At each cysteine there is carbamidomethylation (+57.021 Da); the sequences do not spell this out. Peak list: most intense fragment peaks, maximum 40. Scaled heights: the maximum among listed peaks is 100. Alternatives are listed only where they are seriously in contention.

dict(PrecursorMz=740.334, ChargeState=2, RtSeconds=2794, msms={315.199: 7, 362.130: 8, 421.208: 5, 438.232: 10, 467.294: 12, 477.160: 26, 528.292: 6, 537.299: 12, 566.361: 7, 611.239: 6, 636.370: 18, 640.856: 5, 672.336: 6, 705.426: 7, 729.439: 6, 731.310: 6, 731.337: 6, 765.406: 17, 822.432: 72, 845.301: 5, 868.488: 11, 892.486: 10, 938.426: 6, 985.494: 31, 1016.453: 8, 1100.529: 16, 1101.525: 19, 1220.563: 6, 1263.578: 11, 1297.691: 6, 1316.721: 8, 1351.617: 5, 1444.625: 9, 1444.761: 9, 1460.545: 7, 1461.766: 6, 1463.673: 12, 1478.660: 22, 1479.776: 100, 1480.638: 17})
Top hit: ESYDYGEVVQYK, secure, 99%
Chemical formula: C67H94N14O24 | Intensity explained: 44% | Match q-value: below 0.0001 | Order taken from the database: E1-S2, Q10-K12
Assignments: 362.13: b3-18, 421.21: y3-17, 438.23: y3, 477.16: b4-18, 537.30: y4, 636.37: y5, 731.34: precursor-18^2+, 765.41: y6, 822.43: y7, 985.49: y8, 1100.53: y9, 1101.53: y9 13C, 1263.58: y10

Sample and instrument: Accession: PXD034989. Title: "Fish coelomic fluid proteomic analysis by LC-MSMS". Proteins were proteolysed with trypsin. Spectrometer: timsTOF Pro.